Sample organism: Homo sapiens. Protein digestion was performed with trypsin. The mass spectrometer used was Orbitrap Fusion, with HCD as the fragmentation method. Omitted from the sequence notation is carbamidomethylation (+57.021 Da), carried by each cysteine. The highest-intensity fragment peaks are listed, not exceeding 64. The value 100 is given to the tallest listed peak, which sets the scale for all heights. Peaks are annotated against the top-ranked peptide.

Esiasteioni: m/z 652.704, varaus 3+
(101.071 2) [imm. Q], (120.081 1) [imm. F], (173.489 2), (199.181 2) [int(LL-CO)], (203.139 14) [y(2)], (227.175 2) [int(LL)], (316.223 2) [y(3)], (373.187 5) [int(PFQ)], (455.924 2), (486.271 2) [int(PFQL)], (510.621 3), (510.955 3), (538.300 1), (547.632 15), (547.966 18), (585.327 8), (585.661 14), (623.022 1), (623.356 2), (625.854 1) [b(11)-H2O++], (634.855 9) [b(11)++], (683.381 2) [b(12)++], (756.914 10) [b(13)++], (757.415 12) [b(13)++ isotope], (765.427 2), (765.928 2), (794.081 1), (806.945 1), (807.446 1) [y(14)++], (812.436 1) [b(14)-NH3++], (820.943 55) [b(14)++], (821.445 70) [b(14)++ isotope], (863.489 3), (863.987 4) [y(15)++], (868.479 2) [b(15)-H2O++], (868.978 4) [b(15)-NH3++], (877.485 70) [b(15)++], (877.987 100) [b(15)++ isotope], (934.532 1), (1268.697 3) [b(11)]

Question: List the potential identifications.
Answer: KTLQALEFHTVPFQLLA - 99%

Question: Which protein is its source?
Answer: Galectin-3-binding protein (LGALS3BP, Q08380), residues 376 to 392.

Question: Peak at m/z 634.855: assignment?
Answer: m/z 634.855 is b(11)++: the first 11 residues (KTLQALEFHTV), charge 2+.

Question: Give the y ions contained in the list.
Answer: y2, y3, y14 and y15.

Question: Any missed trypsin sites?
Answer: Missed cleavage count: 1; located after K1.